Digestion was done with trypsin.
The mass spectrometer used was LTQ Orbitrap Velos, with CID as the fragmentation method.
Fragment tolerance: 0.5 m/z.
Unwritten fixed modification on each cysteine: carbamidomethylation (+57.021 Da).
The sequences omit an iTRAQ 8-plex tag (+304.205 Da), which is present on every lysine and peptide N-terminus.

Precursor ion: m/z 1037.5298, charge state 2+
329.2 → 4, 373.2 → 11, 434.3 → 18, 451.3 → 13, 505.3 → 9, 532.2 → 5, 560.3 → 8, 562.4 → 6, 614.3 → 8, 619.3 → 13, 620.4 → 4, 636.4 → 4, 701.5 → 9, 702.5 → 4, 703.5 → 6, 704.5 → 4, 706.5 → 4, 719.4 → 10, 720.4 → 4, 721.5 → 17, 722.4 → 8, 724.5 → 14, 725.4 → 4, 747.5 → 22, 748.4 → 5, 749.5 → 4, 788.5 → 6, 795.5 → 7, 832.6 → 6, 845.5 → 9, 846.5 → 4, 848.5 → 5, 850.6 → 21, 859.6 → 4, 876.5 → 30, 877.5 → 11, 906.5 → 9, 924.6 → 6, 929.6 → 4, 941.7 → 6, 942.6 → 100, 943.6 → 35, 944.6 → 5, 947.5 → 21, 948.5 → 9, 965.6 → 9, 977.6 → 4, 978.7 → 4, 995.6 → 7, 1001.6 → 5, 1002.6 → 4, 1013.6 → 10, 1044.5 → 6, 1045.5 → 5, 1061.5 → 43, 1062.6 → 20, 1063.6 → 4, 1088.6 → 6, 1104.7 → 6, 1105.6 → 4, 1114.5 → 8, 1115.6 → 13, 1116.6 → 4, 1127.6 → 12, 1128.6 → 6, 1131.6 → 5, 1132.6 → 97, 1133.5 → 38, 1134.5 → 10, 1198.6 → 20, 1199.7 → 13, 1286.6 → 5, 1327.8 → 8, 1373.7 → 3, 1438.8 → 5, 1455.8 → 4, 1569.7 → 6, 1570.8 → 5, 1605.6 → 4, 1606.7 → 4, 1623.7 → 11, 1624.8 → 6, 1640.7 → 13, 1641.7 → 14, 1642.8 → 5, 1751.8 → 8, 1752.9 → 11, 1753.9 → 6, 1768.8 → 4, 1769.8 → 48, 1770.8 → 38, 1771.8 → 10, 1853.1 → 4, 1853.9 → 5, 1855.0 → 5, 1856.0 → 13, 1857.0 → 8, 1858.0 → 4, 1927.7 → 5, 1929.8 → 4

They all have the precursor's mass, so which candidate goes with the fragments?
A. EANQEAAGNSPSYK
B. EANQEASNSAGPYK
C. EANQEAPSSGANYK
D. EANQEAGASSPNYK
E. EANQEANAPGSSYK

E

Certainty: near certain, 99%
Peak identities:
  451.3 y1
  614.3 y2
  701.5 y3
  788.5 y4
  845.5 y5
  942.6 y6
  1013.6 y7
  1127.6 y8
  1198.6 y9
  1327.8 y10
  1455.8 y11
  1569.7 y12
  1640.7 y13
  434.3 b1
  505.3 b2
  619.3 b3
  747.5 b4
  876.5 b5
  947.5 b6
  1061.5 b7
  1132.6 b8
  1286.6 b10
  1373.7 b11
  1623.7 b13
  995.6 y7-H2O
  1438.8 y11-NH3
  929.6 b6-H2O
  1044.5 b7-NH3
  1114.5 b8-H2O
  1115.6 b8-NH3
  719.4 a4
  848.5 a5
  620.4 b3 iso1
  702.5 y3 iso1
  748.4 b4 iso1
  846.5 y5 iso1
  877.5 b5 iso1
  943.6 y6 iso1
  948.5 b6 iso1
  1062.6 b7 iso1
  1116.6 b8-NH3 iso1
  1128.6 y8 iso1
  1133.5 b8 iso1
  1199.7 y9 iso1
  1570.8 y12 iso1
  1624.8 b13 iso1
  1641.7 y13 iso1